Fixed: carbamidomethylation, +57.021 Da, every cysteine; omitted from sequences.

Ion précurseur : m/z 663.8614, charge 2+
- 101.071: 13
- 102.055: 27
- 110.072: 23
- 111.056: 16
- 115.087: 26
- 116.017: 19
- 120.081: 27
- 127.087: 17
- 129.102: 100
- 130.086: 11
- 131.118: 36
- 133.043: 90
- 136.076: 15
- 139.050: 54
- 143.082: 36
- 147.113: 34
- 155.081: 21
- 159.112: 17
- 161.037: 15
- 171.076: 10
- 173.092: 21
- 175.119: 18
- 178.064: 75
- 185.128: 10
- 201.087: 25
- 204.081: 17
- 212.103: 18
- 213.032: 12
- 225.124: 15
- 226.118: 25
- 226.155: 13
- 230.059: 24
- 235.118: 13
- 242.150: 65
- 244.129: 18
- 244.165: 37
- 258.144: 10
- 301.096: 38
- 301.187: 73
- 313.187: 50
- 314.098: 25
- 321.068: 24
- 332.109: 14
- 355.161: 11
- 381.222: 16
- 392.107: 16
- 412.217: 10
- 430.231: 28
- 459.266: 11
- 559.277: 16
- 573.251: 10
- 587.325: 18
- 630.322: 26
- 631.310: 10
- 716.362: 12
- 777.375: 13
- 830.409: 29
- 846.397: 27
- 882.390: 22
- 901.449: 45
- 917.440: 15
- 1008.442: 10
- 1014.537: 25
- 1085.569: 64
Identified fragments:
Q immonium 101.07
E immonium 102.06
y1 175.12
b2-NH3 225.12
b2 242.15
b3 313.19
y5 459.27
y6 587.33
y7 716.36
y8 830.41
y9 901.45
y10 1014.54
y11 1085.57
Likeliest peptide: LQALANEQAAAAR (prob. 0.99)
Chemical formula: C55H95N19O19; Precursor mass error: +2.3 ppm; Explained intensity: 23%; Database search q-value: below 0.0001; Protein: Ribosome receptor lysine/proline rich domain-containing protein (KTN1, A0ABI7YP03); Protein positions: 654-666; Organism: Felis catus; Measured neutral mass: 1325.708 Da

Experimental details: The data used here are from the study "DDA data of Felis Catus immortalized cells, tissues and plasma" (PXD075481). Sample from Felis catus. Proteolytic enzyme: trypsin. MS2 spectra: HCD, acquired on Q Exactive HF.